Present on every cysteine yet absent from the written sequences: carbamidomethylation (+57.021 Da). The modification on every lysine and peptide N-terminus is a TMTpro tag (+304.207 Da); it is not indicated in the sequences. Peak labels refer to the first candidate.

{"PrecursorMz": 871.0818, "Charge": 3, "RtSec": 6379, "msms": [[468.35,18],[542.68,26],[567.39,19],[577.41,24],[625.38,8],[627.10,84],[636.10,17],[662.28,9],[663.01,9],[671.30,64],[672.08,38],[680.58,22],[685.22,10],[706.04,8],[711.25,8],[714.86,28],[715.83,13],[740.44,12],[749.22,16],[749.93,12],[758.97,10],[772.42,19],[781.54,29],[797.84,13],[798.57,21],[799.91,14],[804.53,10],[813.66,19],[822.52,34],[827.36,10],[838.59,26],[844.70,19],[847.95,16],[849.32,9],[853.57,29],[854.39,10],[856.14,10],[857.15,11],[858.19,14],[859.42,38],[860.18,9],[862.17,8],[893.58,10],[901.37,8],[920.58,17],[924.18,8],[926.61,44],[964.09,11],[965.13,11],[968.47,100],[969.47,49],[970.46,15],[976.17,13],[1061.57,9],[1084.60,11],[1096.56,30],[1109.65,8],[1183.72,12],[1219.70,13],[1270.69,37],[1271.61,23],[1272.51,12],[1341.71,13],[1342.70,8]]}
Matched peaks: 685.22 is y5+; 772.42 is y6+; 968.47 is y8+; 1096.56 is y9+; 1183.72 is y10+; 799.91 is y15++; 798.57 is b5+; 1084.60 is b8+; 714.86 is b12++; 822.52 is b14++; 920.58 is b16++; 964.09 is b17++; 706.04 is b12-H2O++; 862.17 is b15-H2O++; 671.30 is y12++ or b11++; 1270.69 is b10+ or y11+; 1341.71 is y12+ or b11+; 969.47 is y8+ isotope
Proposed peptide: DSFGSSQASVASSQPVSSEMYR - near certain
Mods: only the fixed ones | Elemental formula: C103[13C]7H172N28[15N]2O41S | Precursor mass error: +1.7 ppm | Share of listed intensity explained: 38% | Protein: Disabled homolog 2 (DAB2, P98082) | Protein positions: 741-762 | Organism: Homo sapiens | Order not fixed by the main ion series: D1-S5, S6-Q7, S9-S12, P15-V16, S18-R22

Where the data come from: Origin (species): Homo sapiens. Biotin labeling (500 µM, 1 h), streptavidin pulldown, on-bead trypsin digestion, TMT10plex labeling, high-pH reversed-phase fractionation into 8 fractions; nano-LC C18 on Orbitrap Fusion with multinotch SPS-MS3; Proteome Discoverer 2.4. Cleaved with trypsin. The instrument was Orbitrap Fusion, and the fragmentation method was CID. Fragment m/z values are accurate only to about 0.5.